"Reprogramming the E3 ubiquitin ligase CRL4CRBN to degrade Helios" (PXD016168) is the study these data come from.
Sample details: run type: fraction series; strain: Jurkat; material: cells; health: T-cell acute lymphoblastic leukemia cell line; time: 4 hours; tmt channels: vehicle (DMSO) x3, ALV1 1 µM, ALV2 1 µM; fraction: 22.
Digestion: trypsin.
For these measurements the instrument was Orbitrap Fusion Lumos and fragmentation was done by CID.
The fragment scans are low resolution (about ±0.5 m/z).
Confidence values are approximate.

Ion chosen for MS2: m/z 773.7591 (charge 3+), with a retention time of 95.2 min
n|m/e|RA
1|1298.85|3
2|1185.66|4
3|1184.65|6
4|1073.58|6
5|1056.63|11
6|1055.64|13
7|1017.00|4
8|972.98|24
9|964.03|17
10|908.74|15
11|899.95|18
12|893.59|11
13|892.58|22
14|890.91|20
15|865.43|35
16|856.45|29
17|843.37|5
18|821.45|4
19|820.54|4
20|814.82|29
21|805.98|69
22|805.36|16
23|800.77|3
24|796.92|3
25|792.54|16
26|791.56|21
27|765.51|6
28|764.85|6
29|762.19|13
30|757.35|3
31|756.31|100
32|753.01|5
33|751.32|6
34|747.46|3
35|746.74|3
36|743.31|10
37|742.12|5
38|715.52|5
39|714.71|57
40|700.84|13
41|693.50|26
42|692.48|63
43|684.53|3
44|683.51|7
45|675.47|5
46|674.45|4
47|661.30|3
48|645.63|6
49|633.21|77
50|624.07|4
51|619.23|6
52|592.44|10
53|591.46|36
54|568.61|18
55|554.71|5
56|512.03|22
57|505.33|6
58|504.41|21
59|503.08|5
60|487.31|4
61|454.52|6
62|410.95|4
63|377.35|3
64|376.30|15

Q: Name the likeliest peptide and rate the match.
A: (tmt)-SVGPLHSDLEYTVTSQK(tmt)
Estimated confidence: secure
Other contenders: n/a

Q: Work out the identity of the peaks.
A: y1 = 376.30 | y2 = 504.41 | y3 = 591.46 | y4 = 692.48 | y5 = 791.56 | y6 = 892.58 | y7 = 1055.64 | y8 = 1184.65 | b5 = 683.51 | b6 = 820.54 | b6 2+ = 410.95 | b7 2+ = 454.52 | b8 2+ = 512.03 | b9 2+ = 568.61 | b10 2+ = 633.21 | b11 2+ = 714.71 | b13 2+ = 814.82 | b14 2+ = 865.43 | b15 2+ = 908.74 | b16 2+ = 972.98 | y4-H2O = 674.45 | y4-NH3 = 675.47 | y1 isotope = 377.35 | y2 isotope = 505.33 | y3 isotope = 592.44 | b5 isotope = 684.53 | y4 isotope = 693.50 | y6 isotope = 893.59 | y8 isotope = 1185.66

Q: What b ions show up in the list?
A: b5, b6, b7, b8, b9, b10, b11, b13, b14, b15 and b16.

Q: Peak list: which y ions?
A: y1, y2, y3, y4, y5, y6, y7 and y8.

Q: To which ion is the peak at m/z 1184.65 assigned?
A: m/z 1184.65 = y8; the last 8 residues (EYTVTSQK), charge 1+.